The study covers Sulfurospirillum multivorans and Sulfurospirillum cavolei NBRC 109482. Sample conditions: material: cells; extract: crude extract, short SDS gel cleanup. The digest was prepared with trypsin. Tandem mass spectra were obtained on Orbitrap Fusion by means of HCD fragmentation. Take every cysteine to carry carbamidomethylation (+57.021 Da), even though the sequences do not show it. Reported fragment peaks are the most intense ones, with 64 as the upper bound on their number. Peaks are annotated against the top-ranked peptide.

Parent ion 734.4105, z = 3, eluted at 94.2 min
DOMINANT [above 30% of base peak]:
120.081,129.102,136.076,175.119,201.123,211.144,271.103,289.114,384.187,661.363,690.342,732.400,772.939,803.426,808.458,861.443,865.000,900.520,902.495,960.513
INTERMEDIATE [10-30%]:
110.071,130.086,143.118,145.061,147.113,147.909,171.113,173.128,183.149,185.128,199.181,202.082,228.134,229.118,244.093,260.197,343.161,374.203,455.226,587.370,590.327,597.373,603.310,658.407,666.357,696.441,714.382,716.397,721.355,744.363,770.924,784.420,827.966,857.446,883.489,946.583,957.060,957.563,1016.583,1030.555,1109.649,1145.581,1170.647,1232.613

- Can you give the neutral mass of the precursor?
  2200.210 Da, from (m/z − 1.00728) × 3.

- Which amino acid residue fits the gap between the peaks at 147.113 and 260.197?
  The interval measures 113.084 and matches leucine or isoleucine (L/I), residue mass 113.084.

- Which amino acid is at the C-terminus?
  K, that is, lysine.

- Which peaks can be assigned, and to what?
  147.113 y1 +K, 260.197 y2 +L, 597.373 y5 +SHI, 696.441 y6 +V, 946.583 y8 +HI, 1109.649 y9 +Y, 716.397 y12 2+ +NHA, 772.939 y13 2+ +L, 808.458 y14 2+ +A, 865.000 y15 2+ +I, 900.520 y16 2+ +A, 957.060 y17 2+ +I, 145.061 b2 +SG, 202.082 b3 +G, 289.114 b4 +S, 129.102 y1-H2O, 130.086 y1-NH3, 271.103 b4-H2O, 384.187 b5-H2O, 455.226 b6-H2O, 110.071 H immonium, 136.076 Y immonium, 957.563 y17 2+ iso1

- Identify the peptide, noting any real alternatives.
  SGGSIAIALNHAYHIVSHILK
How sure: 0.99

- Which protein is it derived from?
  Thioredoxin reductase (SMUL_1623, A0AA86ANX5, Sulfurospirillum multivorans), residues 295 to 315.

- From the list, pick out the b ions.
  b2, b3 and b4.

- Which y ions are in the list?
  y1, y2, y5, y6, y8, y9, y12, y13, y14, y15, y16 and y17.

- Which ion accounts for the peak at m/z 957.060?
  The identity of the m/z 957.060 peak is y17 2+: the last 17 residues (IAIALNHAYHIVSHILK), charge 2+.